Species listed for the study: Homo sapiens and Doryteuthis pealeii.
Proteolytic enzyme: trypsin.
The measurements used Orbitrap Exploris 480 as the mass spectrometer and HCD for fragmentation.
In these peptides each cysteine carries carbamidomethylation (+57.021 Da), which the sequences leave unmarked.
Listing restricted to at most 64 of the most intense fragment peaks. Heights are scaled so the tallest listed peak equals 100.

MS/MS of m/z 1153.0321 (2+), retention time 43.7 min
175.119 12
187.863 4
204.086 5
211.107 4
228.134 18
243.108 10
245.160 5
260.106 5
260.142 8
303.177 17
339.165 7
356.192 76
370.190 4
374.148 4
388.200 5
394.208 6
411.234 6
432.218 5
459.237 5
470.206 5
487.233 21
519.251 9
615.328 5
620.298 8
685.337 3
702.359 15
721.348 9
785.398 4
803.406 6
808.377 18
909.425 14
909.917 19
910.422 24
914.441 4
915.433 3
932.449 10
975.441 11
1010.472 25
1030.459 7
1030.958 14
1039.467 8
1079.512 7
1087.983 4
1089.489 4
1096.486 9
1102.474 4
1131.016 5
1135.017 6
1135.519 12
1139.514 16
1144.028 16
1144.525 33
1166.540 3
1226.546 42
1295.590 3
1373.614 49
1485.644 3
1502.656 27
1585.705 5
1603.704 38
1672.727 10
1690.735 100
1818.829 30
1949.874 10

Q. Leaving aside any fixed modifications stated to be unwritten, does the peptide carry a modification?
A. None.

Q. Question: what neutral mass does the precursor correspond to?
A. 2304.050 Da, obtained as 2 × (m/z − 1.00728).

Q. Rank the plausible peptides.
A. LNQMKSTEFSETTSTTSEQR
How sure: very strong, 99%
Alternatives: none

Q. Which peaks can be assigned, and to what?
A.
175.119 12 y1
187.863 4 ?
204.086 5 ?
211.107 4 b2-NH3
228.134 18 b2
243.108 10 internal-NQ
245.160 5 ?
260.106 5 internal-QM
260.142 8 internal-MK
303.177 17 y2
339.165 7 b3-NH3
356.192 76 b3
370.190 4 ?
374.148 4 internal-NQM
388.200 5 internal-QMK
394.208 6 ?
411.234 6 ?
432.218 5 y3
459.237 5 a4
470.206 5 b4-NH3
487.233 21 b4
519.251 9 y4
615.328 5 b5
620.298 8 y5
685.337 3 b6-NH3
702.359 15 b6
721.348 9 y6
785.398 4 b7-H2O
803.406 6 b7
808.377 18 y7
909.425 14 y8
909.917 19 y16++
910.422 24 y16++ isotope
914.441 4 b8-H2O
915.433 3 ?
932.449 10 b8
975.441 11 y17++
1010.472 25 y9
1030.459 7 y18-H2O++
1030.958 14 y18-NH3++
1039.467 8 y18++
1079.512 7 b9
1087.983 4 y19-NH3++
1089.489 4 ?
1096.486 9 y19++
1102.474 4 ?
1131.016 5 ?
1135.017 6 ?
1135.519 12 ?
1139.514 16 y10
1144.028 16 parent-H2O++
1144.525 33 parent-NH3++
1166.540 3 b10
1226.546 42 y11
1295.590 3 b11
1373.614 49 y12
1485.644 3 ?
1502.656 27 y13
1585.705 5 y14-H2O
1603.704 38 y14
1672.727 10 y15-H2O
1690.735 100 y15
1818.829 30 y16
1949.874 10 y17

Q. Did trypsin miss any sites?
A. 1: after K5.

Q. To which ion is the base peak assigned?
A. m/z 1690.735 represents y15, namely the last 15 residues (STEFSETTSTTSEQR), charge 1+.

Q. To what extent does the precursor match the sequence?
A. Error in ppm: -1.9 (calculated m/z 1153.0343).

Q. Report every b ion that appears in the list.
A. b2, b3, b4, b5, b6, b7, b8, b9, b10 and b11.